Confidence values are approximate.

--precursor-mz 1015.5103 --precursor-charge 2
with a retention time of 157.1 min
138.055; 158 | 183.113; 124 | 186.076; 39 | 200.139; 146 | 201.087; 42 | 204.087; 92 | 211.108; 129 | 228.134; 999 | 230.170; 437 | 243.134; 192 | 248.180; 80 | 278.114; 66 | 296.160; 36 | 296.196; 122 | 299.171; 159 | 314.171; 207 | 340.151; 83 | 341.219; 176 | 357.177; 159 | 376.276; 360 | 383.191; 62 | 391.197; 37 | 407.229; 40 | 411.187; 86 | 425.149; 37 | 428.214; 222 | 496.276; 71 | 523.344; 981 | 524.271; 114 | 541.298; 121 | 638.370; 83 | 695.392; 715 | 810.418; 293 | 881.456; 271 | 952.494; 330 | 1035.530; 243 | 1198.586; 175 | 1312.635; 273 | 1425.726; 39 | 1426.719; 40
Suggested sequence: LNLEAINYM(+15.99)AADGDFK(+229.16)
Probability correct: 0.99
Mass error: +1.5 ppm | Intensity explained: 88% | Bonds covered: 10 of 15 | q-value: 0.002 | Protein match: Galectin-1 (LGALS1, P09382) | Protein's organism: Homo sapiens | Precursor neutral mass: 2029.006 Da
Explained peaks: a2+ (200.14) | internal EA (201.09) | b2-NH3+ (211.11) | b2+ (228.13) | cleaved tag (230.17) | internal LE (243.13) | internal NY (278.11) | internal LEA-H2O (296.16) | internal AIN (299.17) | internal LEA (314.17) | b3+ (341.22) | internal NLE (357.18) | y1+ (376.28) | internal INY (391.20) | internal NYM(+15.99) (425.15) | internal NLEA (428.21) | y2+ (523.34) | b5-NH3+ (524.27) | b5+ (541.30) | y3+ (638.37) | y4+ (695.39) | y5+ (810.42) | y6+ (881.46) | y7+ (952.49) | y8-CH4SO+ (1035.53) | y9-CH4SO+ (1198.59) | y10-CH4SO+ (1312.64) | y11-CH4SO+ (1425.73) | y11-CH4SO+ iso1 (1426.72)

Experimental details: The sample derives from Homo sapiens. Conditions of this sample: material: lung tissue; clinical group: never-smoker lung adenocarcinoma without EGFR or ALK alteration; extract: tryptic peptides, high-pH reversed-phase fraction, global proteome; fraction: 14. Digestion was done with trypsin. Acquired on Q Exactive with HCD.